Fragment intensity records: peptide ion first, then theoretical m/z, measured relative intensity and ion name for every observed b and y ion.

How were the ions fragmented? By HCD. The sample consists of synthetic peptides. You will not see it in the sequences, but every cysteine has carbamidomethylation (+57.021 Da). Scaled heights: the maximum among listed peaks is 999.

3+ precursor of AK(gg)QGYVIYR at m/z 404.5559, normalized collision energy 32
175.119/350 (y1)
226.137/20 (y3++)
314.182/70 (b2)
338.182/539 (y2)
442.241/40 (b3)
451.266/999 (y3)
499.262/80 (b4)
550.335/599 (y4)
662.326/130 (b5)
713.398/60 (y5)
761.394/30 (b6)
770.420/90 (y6)
898.478/30 (y7)

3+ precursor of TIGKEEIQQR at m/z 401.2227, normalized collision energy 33
175.119/370 (y1)
215.139/90 (b2)
303.178/140 (y2)
431.236/360 (y3)
465.754/110 (y7++)
494.265/260 (y8++)
529.298/50 (b5)
544.320/310 (y4)
550.807/40 (y9++)
658.341/30 (b6)
673.363/480 (y5)
802.405/999 (y6)
930.500/20 (y7)
987.522/50 (y8)

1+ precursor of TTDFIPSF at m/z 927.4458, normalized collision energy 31
203.103/140 (b2)
253.118/210 (y2)
318.130/819 (b3)
350.171/999 (y3)
463.255/80 (y4)
465.198/569 (b4)
578.282/120 (b5)

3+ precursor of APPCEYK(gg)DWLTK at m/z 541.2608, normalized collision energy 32
147.113/150 (y1)
169.097/270 (b2)
248.160/340 (y2)
266.150/10 (b3)
361.245/140 (y3)
426.181/10 (b4)
452.748/10 (y6++)
534.280/30 (y7++)
547.324/230 (y4)
555.223/40 (b5)
662.351/270 (y5)
678.816/90 (y9++)
727.343/999 (y10++)
738.335/10 (b11++)
775.869/210 (y11++)
904.489/70 (y6)
1067.552/80 (y7)
1196.595/100 (y8)
1356.625/60 (y9)

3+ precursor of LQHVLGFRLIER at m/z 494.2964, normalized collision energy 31
175.119/80 (y1)
242.150/90 (b2)
379.209/70 (b3)
417.246/20 (y3)
445.764/80 (y7++)
478.277/10 (b4)
502.306/270 (y8++)
530.330/20 (y4)
551.840/370 (y9++)
620.370/999 (y10++)
684.399/100 (y11++)

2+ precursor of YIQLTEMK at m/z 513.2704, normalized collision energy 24
147.113/30 (y1)
277.155/320 (b2)
278.153/90 (y2)
375.197/60 (y6++)
405.213/120 (b3)
407.196/30 (y3)
431.739/50 (y7++)
508.244/120 (y4)
518.297/20 (b4)
621.328/270 (y5)
749.386/999 (y6)
862.470/90 (y7)

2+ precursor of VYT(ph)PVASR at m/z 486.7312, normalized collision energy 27
175.119/60 (y1)
262.151/20 (y2)
263.139/210 (b2)
265.158/100 (y5++)
333.188/100 (y3)
432.257/120 (y4)
444.153/200 (b3)
529.309/999 (y5)
710.323/130 (y6)
873.387/80 (y7)

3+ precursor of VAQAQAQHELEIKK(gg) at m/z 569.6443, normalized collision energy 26
171.113/300 (b2)
261.156/30 (y1)
299.171/140 (b3)
370.208/60 (b4)
389.251/60 (y2)
502.335/60 (y3)
505.785/50 (y7++)
569.304/849 (b6)
569.814/440 (y8++)
605.333/190 (y9++)
631.377/50 (y4)
669.362/260 (y10++)
704.881/869 (y11++)
744.461/40 (y5)
768.910/999 (y12++)
804.429/769 (y13++)
873.504/50 (y6)
1010.563/30 (y7)